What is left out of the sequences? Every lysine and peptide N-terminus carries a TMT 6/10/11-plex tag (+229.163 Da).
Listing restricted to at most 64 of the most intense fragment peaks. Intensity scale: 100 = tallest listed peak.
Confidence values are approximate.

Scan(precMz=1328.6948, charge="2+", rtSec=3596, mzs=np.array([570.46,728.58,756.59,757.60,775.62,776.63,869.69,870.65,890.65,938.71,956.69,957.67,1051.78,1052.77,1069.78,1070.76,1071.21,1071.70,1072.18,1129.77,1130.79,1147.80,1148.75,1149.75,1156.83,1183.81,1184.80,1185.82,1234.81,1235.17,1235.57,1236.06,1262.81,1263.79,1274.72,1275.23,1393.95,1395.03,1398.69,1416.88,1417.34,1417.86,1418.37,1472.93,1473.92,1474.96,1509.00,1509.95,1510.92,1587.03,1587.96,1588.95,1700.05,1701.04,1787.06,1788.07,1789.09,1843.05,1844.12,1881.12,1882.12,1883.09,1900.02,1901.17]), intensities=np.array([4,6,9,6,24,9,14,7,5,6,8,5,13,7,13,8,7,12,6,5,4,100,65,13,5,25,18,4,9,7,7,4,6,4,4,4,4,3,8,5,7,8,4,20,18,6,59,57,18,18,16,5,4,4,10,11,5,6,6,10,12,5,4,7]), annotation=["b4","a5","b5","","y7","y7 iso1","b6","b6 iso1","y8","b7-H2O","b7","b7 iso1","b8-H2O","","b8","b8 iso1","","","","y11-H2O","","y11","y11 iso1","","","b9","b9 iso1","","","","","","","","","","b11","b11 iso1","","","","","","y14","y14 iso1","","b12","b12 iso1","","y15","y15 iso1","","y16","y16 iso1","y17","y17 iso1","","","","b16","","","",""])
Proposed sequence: DPAGWLSINPIN[Deamidated]GTVDTTAVLDR via the M+1 peak, good
Molecular formula: C114[13C]4H188N29[15N]O39
Matched intensity: 73%
Measured neutral mass: 2655.375 Da (M+1 peak)
Residues whose order the peaks leave open: D1-G4, P10-I11, G13-V15, T17-R23

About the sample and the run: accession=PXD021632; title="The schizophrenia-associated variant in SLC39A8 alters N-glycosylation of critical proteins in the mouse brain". Sample: Mus musculus. Conditions of this sample: material: cerebral cortex; time: adult; extract: N-glycopeptides (HILIC and multi-lectin enrichment, PNGase F deglycosylated); fraction: 9. The enzyme used for digestion was trypsin. Instrument: Orbitrap Fusion Lumos (fragmentation by CID). Low-resolution MS/MS; allow 0.5 m/z on fragment masses.